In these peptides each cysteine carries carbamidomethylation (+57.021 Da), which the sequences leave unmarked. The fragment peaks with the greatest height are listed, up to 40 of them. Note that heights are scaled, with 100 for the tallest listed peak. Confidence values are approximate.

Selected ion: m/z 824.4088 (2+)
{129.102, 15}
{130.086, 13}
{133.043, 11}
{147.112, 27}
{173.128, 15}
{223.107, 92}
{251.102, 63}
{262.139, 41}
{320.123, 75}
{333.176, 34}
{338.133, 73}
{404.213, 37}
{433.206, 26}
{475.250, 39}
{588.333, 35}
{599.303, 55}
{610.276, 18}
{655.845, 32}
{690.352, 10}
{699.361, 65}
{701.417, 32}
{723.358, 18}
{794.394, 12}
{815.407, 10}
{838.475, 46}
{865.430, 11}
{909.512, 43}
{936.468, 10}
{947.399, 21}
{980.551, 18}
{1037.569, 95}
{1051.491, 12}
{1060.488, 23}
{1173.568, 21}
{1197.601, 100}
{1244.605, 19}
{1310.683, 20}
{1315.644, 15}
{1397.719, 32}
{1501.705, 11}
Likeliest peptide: SYSLCGAAHLLAAADK, very strong
Mass error: -3.4 ppm | Explained intensity: 93% | Bonds covered: 14 of 15 | Observed mass: 1646.803 Da | Residues whose order the peaks leave open: S1-Y2
Explained peaks: y(12) = 1197.60; y(11) = 1037.57; a(2) = 223.11; b(3)-H2O = 320.12; b(3) = 338.13; y(14)++ = 699.36; b(2) = 251.10; y(12)++ = 599.30; y(8) = 838.48; y(9) = 909.51; y(2) = 262.14; y(5) = 475.25; y(4) = 404.21; y(6) = 588.33; y(3) = 333.18; y(13)++ = 655.85; y(14) = 1397.72; y(7) = 701.42; y(1) = 147.11; b(4)-H2O = 433.21; b(10) = 1060.49; b(9) = 947.40; b(11) = 1173.57; y(13) = 1310.68; b(12) = 1244.61; y(10) = 980.55; b(13) = 1315.64; y(1)-H2O = 129.10; y(1)-NH3 = 130.09; Imm-C(cam) = 133.04; b(15) = 1501.71; precursor-H2O++ = 815.41; y(14)-H2O++ = 690.35

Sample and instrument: Conditions of this sample: run type: standard. Acquired with HCD fragmentation. The sample consists of synthetic peptides.